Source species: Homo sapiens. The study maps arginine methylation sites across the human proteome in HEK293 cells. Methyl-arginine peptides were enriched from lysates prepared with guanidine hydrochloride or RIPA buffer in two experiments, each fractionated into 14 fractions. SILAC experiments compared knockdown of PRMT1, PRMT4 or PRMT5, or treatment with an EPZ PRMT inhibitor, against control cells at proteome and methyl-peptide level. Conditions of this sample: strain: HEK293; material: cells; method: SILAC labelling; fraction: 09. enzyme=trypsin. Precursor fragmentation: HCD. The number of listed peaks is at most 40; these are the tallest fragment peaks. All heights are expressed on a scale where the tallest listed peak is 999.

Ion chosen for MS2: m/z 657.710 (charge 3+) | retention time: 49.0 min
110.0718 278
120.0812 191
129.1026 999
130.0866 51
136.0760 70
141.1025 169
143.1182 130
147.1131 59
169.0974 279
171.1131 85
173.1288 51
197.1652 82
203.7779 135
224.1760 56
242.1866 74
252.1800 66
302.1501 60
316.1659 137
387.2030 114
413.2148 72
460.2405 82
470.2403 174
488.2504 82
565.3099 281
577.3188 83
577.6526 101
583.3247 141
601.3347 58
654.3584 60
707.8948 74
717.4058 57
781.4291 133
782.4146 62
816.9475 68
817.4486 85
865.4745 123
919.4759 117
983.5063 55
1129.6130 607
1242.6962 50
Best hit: KLPAFATIPIHQLQHEK, 0.99
Modified residues: none; Molecular formula: C92H147N25O23; Calculated monoisotopic mass: 1970.1102 Da; Matched intensity: 81%
Assigned peaks: Imm-H (110.0718); Imm-F (120.0812); y(1)-H2O (129.1026); y(1)-NH3 (130.0866); internal PA-CO (141.1025); y(1) (147.1131); internal PA (169.0974); b(2)-H2O (224.1760); b(2) (242.1866); internal PAF (316.1659); internal PAFA (387.2030); y(3) (413.2148); y(7)++ (460.2405); internal PAFAT (488.2504); y(9)++ (565.3099); y(15)+++ (577.3188); y(15)+++ iso1 (577.6526); internal PAFATI (601.3347); y(5) (654.3584); y(12)++ (707.8948); internal PIHQLQ (717.4058); y(13)++ (781.4291); y(6) (782.4146); y(14)++ (816.9475); y(14)++ iso1 (817.4486); y(15)++ (865.4745); y(7) (919.4759); y(9) (1129.6130); y(10) (1242.6962)